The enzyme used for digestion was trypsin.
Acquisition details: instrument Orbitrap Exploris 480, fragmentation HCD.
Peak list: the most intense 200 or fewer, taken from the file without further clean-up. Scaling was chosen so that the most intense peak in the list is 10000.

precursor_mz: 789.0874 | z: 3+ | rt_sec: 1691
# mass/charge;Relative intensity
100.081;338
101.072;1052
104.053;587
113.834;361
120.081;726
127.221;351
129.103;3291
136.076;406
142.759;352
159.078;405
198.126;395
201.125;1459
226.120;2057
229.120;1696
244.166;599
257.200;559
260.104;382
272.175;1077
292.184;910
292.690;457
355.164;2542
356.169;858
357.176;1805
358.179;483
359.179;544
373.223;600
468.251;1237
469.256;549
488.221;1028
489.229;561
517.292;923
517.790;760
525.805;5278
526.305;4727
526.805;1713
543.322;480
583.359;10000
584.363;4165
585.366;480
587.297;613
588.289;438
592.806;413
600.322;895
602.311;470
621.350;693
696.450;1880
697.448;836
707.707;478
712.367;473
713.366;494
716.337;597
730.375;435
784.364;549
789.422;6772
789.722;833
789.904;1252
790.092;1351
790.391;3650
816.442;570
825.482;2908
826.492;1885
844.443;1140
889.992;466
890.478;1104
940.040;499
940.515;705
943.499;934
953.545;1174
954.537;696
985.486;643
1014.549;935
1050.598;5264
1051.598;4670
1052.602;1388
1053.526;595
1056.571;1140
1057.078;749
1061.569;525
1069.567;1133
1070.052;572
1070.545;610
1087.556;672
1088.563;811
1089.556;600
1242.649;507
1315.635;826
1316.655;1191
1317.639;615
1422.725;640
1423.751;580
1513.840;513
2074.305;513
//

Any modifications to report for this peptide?
No, none to report.

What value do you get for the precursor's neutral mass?
2364.240 Da, found by subtracting 1.00728 from the m/z and multiplying the difference by 3.

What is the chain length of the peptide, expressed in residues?
21 residues long.

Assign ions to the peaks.
ion	m/z
y2 +PR	272.175
y3 +T	373.223
y5 +PL	583.359
y5++	292.184
y6 +I	696.450
y7 +E	825.482
y8 +Q	953.545
y9 +P	1050.598
y9++	525.805
y16++	889.992
b2 +VE	229.120
b3 +Q	357.176
b4 +M	488.221
b5 +V	587.297
b6 +E	716.337
b7 +K	844.443
b8 +V	943.499
b10 +SG	1087.556
b11++ +P	592.806
b12 +M	1315.635
y9-NH3++	517.292
y15-H2O++	816.442
a2	201.125
internal PQ-CO	198.126
internal PQ	226.120
internal PQE	355.164
internal QMV	359.179
internal PQEI	468.251
immonium Q	101.072
immonium M	104.053
internal PQE M+1	356.169
b3 M+1	358.179
internal PQEI M+1	469.256
b4 M+1	489.229
y9-NH3++ M+1	517.790
y9++ M+1	526.305
y9++ M+2	526.805
y5 M+1	584.363
y5 M+2	585.366
y6 M+1	697.448
y7 M+1	826.492
y9 M+1	1051.598
y9 M+2	1052.602
b10 M+1	1088.563

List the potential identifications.
VEQMVEKVSGPMPQEIPLTPR
Est. probability: 0.99

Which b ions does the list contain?
b2, b3, b4, b5, b6, b7, b8, b10, b11 and b12.